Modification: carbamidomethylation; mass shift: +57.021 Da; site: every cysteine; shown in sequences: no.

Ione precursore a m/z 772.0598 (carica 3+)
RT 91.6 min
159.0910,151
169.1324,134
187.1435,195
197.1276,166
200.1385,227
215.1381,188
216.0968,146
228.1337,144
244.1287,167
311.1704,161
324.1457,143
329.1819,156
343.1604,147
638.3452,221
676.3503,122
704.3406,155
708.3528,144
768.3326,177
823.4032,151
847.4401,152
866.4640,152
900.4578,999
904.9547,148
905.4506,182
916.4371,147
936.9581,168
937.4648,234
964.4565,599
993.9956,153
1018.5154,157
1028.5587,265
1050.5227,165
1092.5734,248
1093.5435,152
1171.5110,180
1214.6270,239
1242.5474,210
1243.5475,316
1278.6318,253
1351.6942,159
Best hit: LTNLDLTQHWKPVM(+15.99)EVMSR
Confidence: favoured
Runners-up: LTNLDLTQHWKPVMEVM(+15.99)SR (outside chance)
The peaks do not settle the modification site.
Measured neutral mass: 2313.158 Da
What each peak is for the first candidate:
- 159.0910: imm W
- 187.1435: a2
- 197.1276: b2-H2O
- 215.1381: b2
- 311.1704: b3-H2O
- 329.1819: b3
- 343.1604: int. NLD
- 676.3503: y11-CH4SO++
- 704.3406: y6-CH4SO
- 708.3528: y11++
- 768.3326: y6
- 847.4401: b14++
- 900.4578: y8-CH4SO
- 904.9547: y15-CH4SO++
- 905.4506: y15-CH4SO++ isotope
- 936.9581: y15++
- 937.4648: y15++ isotope
- 964.4565: y8
- 1028.5587: y9-CH4SO
- 1050.5227: y17++
- 1214.6270: y10-CH4SO
- 1278.6318: y10
- 1351.6942: y11-CH4SO

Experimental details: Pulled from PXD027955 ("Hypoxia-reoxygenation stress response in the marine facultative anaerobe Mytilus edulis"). Organism(s): Mytilus edulis. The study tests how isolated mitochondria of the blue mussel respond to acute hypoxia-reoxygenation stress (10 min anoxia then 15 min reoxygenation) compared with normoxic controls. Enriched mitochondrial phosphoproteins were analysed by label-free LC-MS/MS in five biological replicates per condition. Recorded for this sample: material: digestive gland mitochondria; extract: phosphoprotein enrichment; treatment: hypoxia-reoxygenation (10 min anoxia, 15 min reoxygenation). Protease for the digest: trypsin. Instrument used: Q Exactive.